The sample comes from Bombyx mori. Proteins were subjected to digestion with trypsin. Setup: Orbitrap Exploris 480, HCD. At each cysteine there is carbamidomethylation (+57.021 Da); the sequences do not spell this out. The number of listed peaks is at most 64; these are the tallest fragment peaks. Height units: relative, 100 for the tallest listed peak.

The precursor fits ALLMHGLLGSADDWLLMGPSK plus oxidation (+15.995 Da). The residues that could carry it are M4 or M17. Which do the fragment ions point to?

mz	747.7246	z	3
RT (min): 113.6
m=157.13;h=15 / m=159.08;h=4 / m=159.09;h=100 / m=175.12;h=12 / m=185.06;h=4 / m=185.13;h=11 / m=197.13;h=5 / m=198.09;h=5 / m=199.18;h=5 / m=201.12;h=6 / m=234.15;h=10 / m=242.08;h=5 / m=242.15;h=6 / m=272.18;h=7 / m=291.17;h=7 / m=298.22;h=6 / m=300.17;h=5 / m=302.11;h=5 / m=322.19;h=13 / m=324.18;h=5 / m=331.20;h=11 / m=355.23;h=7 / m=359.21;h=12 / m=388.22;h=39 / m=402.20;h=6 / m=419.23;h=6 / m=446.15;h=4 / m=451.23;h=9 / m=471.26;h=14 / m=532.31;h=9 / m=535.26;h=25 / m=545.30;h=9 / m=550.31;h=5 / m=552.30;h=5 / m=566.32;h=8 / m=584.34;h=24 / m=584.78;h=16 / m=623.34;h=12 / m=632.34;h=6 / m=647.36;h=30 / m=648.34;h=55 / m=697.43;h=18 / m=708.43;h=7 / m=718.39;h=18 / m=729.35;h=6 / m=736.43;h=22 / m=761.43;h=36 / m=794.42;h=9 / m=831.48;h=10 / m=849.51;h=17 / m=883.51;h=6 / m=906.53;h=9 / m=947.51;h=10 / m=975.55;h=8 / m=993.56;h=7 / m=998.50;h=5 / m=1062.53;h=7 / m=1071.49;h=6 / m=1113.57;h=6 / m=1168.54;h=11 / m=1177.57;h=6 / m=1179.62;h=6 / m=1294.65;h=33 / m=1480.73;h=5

The modification must be on M17, not on M4, to fit y6 at 648.34, y7 at 761.43 and b13 at 1294.65. Localized to M17: ALLMHGLLGSADDWLLM[+15.9949]GPSK.

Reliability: 99%
Peak identities: immonium W (159.09); y6 (648.34); y4 (388.22); y7 (761.43); b13 (1294.65); y5 (535.26); y6-CH4SO (584.34); b7 (736.43); y7-CH4SO (697.43); b8 (849.51); a2 (157.13); y5-CH4SO (471.26); b6 (623.34); y3 (331.20); b2 (185.13); y2 (234.15); y8 (947.51); b9 (906.53); b10-H2O (975.55); b5 (566.32); y9 (1062.53); b10 (993.56); WL-CO internal (272.18); a7 (708.43); y8-CH4SO (883.51); b12 (1179.62); b3 (298.22); y10 (1177.57); y10-CH4SO (1113.57); WL internal (300.17); b14 (1480.73); SA internal (159.08)